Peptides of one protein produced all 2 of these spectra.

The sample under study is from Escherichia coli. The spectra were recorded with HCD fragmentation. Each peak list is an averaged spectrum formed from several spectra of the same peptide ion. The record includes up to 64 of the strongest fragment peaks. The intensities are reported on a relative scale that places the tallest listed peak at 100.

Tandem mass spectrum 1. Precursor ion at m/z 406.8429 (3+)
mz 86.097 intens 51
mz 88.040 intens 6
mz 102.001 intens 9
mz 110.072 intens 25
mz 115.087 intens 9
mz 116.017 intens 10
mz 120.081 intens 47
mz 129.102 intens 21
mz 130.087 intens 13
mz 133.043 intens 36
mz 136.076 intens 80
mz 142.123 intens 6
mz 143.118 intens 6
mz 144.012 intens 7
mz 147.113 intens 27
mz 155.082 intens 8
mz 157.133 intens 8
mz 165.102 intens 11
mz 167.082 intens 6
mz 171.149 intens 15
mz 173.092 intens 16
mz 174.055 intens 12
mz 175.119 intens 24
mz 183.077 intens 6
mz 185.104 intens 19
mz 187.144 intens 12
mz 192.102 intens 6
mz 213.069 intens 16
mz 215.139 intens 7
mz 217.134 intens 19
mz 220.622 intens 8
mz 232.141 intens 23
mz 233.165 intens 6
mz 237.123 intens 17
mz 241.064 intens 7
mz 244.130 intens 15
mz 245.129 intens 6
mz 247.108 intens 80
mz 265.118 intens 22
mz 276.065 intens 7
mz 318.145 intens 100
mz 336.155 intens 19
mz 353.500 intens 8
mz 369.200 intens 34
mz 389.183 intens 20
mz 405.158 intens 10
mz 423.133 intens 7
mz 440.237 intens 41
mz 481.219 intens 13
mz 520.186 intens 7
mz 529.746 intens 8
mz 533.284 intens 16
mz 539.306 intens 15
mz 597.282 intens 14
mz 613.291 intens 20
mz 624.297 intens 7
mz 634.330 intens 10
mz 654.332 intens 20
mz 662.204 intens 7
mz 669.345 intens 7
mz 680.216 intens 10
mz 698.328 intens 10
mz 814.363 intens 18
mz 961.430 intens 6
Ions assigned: 175.12 = y1 +R, 232.14 = y2 +G, 369.20 = y3 +H, 185.10 = y3^2, 440.24 = y4 +A, 220.62 = y4^2, 539.31 = y5 +V, 654.33 = y6 +D, 814.36 = y7 +C(cam), 961.43 = y8 +F, 481.22 = y8^2, 529.75 = y9^2 +P, 353.50 = y9^3, 405.16 = b3 +C(cam)PF, 680.22 = b5 +C(cam)D, 662.20 = b5-H2O, 133.04 = a1, 423.13 = int FC(cam)D, 520.19 = int PFC(cam)D, 88.04 = imm D, 110.07 = imm H, 120.08 = imm F
Best match: C(cam)PFC(cam)DVAHGR
Probability: 0.99
Runners-up: none

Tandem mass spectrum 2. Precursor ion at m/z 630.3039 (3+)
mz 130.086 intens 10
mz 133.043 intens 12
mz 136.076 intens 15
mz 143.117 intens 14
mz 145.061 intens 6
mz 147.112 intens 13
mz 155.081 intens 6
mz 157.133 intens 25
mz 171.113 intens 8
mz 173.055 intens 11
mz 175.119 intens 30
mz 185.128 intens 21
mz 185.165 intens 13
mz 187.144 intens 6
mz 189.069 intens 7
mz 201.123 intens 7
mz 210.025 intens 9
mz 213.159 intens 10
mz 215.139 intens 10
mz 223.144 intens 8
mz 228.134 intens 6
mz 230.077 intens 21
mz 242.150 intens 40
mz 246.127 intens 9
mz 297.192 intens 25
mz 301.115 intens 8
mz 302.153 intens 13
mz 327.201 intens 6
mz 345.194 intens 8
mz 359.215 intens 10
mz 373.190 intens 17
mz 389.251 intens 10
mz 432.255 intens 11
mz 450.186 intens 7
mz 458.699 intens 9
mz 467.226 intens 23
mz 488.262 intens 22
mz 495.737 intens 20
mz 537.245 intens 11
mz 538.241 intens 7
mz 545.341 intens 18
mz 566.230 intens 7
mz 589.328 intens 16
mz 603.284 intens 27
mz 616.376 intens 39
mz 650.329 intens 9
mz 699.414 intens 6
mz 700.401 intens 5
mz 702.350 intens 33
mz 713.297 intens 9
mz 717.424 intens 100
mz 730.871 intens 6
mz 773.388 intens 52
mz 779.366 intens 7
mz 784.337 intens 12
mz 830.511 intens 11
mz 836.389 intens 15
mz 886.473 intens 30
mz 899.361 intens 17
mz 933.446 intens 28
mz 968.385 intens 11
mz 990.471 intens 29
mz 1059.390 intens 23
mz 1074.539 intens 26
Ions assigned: 147.11 = y1 +K, 432.26 = y3 +RE, 545.34 = y4 +I, 616.38 = y5 +A, 717.42 = y6 +T, 359.22 = y6^2, 830.51 = y7 +I, 730.87 = y12^2, 173.06 = b2 +DG, 230.08 = b3 +G, 301.12 = b4 +A, 566.23 = b6 +QH, 713.30 = b7 +F, 784.34 = b8 +A, 899.36 = b9 +D, 450.19 = b9^2, 1059.39 = b10 +C(cam), 130.09 = y1-NH3, 699.41 = y6-H2O, 700.40 = y6-NH3, 145.06 = a2, 538.24 = a6, 133.04 = imm C(cam)
Best match: DGGAQHFADC(cam)ITAIREK
Probability: 0.99
Runners-up: none

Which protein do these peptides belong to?
Lipoyl synthase (lipA, P60716).

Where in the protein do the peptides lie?
CPFCDVAHGR (98-107), DGGAQHFADCITAIREK (143-159).

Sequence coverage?
Of the 321 residues in the protein, the peptides cover 27, or 8%.